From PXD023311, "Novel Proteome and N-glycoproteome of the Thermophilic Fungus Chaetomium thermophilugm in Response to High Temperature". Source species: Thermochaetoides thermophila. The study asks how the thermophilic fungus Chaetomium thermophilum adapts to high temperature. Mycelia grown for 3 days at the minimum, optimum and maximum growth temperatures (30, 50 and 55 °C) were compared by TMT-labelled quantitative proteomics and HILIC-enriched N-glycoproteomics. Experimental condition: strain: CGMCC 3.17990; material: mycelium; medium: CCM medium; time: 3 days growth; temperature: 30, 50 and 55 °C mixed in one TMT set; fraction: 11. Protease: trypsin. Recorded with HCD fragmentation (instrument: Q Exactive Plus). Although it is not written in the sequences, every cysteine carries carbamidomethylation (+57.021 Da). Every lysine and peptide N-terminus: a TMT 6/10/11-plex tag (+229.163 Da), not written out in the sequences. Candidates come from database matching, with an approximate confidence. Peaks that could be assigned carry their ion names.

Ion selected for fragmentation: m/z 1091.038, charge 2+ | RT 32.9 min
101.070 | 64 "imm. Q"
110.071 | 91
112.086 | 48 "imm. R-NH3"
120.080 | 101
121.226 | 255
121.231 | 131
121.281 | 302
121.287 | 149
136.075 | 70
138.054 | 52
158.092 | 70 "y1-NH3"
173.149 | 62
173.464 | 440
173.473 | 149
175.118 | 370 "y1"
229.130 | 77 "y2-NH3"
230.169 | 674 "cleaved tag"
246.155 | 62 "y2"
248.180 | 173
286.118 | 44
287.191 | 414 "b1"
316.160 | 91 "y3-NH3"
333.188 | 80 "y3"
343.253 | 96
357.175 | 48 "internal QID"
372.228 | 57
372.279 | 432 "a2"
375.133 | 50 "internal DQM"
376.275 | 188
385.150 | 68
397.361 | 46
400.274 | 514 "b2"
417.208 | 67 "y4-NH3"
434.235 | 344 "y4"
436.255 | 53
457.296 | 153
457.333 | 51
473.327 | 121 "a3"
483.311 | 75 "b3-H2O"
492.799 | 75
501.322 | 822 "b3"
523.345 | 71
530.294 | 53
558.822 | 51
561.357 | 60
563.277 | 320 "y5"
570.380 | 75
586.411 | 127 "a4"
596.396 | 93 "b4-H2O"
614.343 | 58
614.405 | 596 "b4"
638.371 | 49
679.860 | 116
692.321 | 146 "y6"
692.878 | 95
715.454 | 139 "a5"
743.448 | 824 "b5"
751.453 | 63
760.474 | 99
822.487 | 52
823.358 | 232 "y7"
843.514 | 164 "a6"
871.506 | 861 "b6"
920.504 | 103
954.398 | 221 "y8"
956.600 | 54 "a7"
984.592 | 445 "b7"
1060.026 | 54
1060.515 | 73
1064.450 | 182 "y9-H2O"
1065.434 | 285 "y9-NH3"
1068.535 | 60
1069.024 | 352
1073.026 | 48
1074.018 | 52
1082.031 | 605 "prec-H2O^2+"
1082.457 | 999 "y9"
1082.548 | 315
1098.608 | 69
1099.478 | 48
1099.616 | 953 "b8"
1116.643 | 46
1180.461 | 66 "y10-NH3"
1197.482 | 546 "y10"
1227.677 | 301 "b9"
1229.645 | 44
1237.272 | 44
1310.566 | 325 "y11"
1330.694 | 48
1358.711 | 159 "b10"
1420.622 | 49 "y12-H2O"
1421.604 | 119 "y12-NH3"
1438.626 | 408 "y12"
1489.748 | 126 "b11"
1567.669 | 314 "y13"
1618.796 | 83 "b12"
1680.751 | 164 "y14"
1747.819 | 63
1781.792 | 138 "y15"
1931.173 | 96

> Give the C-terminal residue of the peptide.
Arginine, R.

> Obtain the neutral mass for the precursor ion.
It comes to 2180.061 Da, via (m/z − 1.00728) × 2.

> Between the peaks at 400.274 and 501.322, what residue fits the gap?
Observed difference: 101.048. Matching residue: threonine (T). Residue mass: 101.048.

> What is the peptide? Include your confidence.
1. GLTLEQIDQMMEETSAR (0.99)

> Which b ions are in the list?
b1, b2, b3, b4, b5, b6, b7, b8, b9, b10, b11 and b12.